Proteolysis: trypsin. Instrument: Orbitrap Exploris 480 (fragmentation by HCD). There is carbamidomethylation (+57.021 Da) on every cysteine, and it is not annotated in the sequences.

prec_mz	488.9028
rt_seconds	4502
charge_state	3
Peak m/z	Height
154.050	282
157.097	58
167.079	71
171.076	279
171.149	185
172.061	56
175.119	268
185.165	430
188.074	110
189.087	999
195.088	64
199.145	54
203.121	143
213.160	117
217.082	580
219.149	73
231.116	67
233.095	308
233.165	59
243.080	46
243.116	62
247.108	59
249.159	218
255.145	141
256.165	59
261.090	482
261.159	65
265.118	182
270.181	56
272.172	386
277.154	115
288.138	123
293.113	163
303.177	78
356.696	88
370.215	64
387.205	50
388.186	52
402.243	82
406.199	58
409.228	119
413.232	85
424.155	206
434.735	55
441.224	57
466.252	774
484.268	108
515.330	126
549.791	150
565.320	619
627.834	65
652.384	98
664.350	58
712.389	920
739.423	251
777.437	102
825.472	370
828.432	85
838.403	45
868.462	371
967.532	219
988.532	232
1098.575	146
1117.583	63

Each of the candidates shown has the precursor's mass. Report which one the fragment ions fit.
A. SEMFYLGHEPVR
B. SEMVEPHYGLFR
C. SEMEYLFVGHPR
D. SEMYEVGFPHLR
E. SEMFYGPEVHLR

SEMEYLFVGHPR, labeled C.

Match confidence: secure
Ions assigned:
mz,ion
157.097,internal VG
175.119,y1
189.087,a2
195.088,internal GH
217.082,b2
233.095,internal EM-CO
233.165,internal LF-CO
243.080,internal EM-H2O
249.159,internal YL-CO
255.145,y2-NH3
261.090,internal EM
261.159,internal LF
265.118,internal EY-CO
272.172,y2
277.154,internal YL
293.113,internal EY
356.696,y6²⁺
388.186,internal EYL-H2O
406.199,internal EYL
409.228,y3
424.155,internal MEY
441.224,internal FVGH
466.252,y4
565.320,y5
712.389,y6
825.472,y7
988.532,y8
1117.583,y9
Looks chimeric with: IVGVMVESHLVAGR, 3+, precursor 489.61. Ions: b2 213.160, b3 270.181, y3 303.177, y4 402.243, y5 515.330, y6 652.384, y7 739.423, y8 868.462, y9 967.532, y10 1098.575